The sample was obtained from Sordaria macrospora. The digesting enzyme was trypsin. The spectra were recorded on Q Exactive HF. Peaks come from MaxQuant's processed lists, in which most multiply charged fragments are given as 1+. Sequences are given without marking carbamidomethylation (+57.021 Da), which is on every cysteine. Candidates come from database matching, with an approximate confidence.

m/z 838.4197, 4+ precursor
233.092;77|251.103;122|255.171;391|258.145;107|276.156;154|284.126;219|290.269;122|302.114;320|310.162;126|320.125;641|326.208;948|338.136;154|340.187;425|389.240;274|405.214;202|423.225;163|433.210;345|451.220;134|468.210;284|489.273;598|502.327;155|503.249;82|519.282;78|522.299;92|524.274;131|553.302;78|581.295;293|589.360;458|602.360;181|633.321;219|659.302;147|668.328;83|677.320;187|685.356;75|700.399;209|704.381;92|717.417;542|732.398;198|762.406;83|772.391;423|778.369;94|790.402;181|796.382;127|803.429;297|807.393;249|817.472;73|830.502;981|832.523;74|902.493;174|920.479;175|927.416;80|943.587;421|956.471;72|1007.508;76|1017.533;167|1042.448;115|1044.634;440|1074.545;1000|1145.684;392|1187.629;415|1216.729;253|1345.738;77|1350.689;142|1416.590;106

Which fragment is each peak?
y2 +EK: 276.156
y3 +L: 389.240
y4 +L: 502.327
y5 +S: 589.360
y6 +Q: 717.417
y7 +L: 830.502
y8 +L: 943.587
y9 +T: 1044.634
y10 +T: 1145.684
y11 +A: 1216.729
b2 +YS: 251.103
b3 +S: 338.136
b4 +I: 451.220
b6 +PE: 677.320
b7 +I: 790.402
y2-H2O: 258.145
y6-NH3: 700.399
b2-H2O: 233.092
b3-H2O: 320.125
b4-H2O: 433.210
b6-H2O: 659.302
b7-H2O: 772.391
b9-H2O: 956.471
a4: 423.225
a7: 762.406
int(PAD): 284.126
int(IPE): 340.187
int(PSPAD): 468.210
int(PEIPS): 524.274
int(PSPADL): 581.295

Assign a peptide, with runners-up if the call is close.
YSSIPEIPSPADLSQMDSSEATTLLQSLLEK, probability 99%